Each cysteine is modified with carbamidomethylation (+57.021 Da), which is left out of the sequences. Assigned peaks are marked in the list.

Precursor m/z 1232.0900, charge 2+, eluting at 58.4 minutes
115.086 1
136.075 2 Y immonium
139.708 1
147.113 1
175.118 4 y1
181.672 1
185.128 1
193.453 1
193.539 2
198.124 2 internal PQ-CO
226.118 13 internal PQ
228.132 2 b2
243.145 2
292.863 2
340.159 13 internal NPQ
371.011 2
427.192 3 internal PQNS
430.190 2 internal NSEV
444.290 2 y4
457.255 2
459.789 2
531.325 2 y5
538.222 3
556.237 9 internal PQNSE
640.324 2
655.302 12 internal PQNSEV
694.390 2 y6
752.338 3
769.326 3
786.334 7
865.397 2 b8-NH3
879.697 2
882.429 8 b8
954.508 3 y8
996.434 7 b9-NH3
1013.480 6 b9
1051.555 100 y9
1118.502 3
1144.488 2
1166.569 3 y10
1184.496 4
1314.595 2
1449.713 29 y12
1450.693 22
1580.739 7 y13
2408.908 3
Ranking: {"LNPQNSEVMPWDPPYYSGVIR via the M+1 peak": "90%"}
Matched intensity: 76%; Protein match: Mitochondrial intermediate peptidase (MIPEP, Q99797); Residues: 346-366; Species: Homo sapiens; Neutral mass: 2462.165 Da (M+1 peak); Order not shown by the fragments: L1-N2, P3-V8, P10-W11, P14-Y15, G18-I20

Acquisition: Organism of origin: Homo sapiens. Digested with trypsin. How were the ions fragmented? By HCD.